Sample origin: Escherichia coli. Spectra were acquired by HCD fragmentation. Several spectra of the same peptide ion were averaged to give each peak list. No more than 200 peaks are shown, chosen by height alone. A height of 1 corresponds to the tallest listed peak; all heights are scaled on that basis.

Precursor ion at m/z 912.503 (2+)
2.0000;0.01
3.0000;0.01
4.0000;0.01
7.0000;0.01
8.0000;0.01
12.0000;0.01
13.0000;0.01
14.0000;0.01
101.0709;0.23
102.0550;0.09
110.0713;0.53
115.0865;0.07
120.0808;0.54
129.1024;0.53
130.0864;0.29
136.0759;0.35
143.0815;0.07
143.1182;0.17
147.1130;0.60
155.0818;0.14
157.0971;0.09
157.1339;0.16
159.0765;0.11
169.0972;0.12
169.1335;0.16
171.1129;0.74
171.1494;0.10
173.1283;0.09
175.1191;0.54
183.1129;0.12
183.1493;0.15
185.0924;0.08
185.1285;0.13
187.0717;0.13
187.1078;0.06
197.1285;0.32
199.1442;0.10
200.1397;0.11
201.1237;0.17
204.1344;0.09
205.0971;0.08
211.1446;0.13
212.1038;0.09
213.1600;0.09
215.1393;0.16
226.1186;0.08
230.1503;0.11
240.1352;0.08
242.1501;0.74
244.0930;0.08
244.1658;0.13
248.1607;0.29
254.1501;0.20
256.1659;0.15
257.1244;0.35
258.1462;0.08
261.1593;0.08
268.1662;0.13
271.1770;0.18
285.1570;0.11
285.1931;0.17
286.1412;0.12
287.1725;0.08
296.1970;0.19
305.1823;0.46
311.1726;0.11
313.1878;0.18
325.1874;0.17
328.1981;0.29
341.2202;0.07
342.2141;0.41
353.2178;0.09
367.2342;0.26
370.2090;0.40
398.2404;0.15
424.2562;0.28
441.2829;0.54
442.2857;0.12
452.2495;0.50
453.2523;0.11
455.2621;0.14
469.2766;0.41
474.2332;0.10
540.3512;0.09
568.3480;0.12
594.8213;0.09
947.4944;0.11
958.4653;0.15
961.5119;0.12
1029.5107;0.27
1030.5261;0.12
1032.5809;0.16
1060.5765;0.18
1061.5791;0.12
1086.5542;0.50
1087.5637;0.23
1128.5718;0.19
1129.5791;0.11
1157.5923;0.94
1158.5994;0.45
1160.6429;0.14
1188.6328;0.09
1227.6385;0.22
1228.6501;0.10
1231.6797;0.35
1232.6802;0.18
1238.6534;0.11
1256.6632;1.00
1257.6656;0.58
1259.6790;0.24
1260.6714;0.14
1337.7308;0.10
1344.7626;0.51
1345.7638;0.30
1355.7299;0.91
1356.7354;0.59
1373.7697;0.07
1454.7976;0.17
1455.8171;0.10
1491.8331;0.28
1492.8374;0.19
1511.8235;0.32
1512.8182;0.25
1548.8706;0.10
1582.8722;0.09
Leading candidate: LGAAGVVVAGSGVQAIFGTK, carrying a sodium ion in place of a proton (+21.982 Da) at an undetermined site, probability 99%
Species: Escherichia coli
Interpreted peaks:
* 101.07 = imm Q
* 120.08 = imm F
* 143.12 = a2
* 169.10 = y1
* 171.11 = b2
* 242.15 = b3
* 256.17 = internal GVV
* 257.12 = internal GAAG
* 285.16 = internal GVQ
* 285.19 = a4
* 313.19 = b4
* 342.21 = a5
* 370.21 = b5
* 441.28 = a6
* 442.29 = a6+i
* 469.28 = b6
* 474.23 = y4
* 540.35 = a7
* 568.35 = b7
* 1086.55 = y11
* 1087.56 = y11+i
* 1157.59 = y12
* 1158.60 = y12+i
* 1238.65 = y13-H2O
* 1256.66 = y13
* 1257.67 = y13+i
* 1337.73 = y14-H2O
* 1355.73 = y14
* 1356.74 = y14+i
* 1454.80 = y15
* 1455.82 = y15+i
* 1511.82 = y16
* 1512.82 = y16+i
* 1582.87 = y17